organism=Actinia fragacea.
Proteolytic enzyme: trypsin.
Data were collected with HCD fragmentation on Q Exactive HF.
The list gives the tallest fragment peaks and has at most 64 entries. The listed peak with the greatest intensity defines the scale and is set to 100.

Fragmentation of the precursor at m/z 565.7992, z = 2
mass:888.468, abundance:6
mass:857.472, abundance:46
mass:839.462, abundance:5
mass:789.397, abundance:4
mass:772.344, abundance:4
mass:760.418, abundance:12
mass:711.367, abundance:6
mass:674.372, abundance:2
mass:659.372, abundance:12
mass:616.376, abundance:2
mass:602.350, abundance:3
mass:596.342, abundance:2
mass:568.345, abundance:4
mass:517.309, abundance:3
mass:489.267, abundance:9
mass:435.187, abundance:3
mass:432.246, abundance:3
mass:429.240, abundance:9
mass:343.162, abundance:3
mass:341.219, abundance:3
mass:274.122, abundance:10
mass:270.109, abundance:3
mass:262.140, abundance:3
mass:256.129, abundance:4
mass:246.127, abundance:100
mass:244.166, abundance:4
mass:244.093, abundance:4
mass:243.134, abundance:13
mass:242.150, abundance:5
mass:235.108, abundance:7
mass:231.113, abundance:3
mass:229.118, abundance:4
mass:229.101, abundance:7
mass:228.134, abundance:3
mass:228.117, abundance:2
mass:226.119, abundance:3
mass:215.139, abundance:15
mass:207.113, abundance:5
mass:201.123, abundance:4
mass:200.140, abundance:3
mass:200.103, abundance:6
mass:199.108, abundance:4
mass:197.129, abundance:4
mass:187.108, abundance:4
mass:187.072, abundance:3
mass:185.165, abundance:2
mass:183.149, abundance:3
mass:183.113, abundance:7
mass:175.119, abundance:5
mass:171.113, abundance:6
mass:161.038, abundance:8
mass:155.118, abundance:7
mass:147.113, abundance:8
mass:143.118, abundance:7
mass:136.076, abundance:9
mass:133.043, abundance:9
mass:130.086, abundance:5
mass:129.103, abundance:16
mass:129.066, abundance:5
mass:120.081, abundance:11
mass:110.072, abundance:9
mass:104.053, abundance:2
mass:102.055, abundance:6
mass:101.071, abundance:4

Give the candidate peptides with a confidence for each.
C(+57.02)IPTGLGGLN(+0.98)K (confidence 99%)

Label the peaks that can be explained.
129.103 is y1-H2O; 130.086 is y1-NH3; 133.043 is a1; 143.118 is int. GL-CO; 147.113 is y1; 171.113 is int. GL; 199.108 is int. PT; 201.123 is int. LN(+0.98)-CO; 228.134 is int. GLG; 229.118 is int. LN(+0.98); 246.127 is a2; 256.129 is int. PTG; 262.140 is y2; 274.122 is b2; 341.219 is int. LGGL; 343.162 is int. GGLN(+0.98); 429.240 is y9++; 432.246 is y4; 489.267 is y5; 602.350 is y6; 659.372 is y7; 760.418 is y8; 839.462 is y9-H2O; 857.472 is y9

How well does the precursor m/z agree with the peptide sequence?
The calculated m/z is 565.7973, so the error is +3.3 ppm.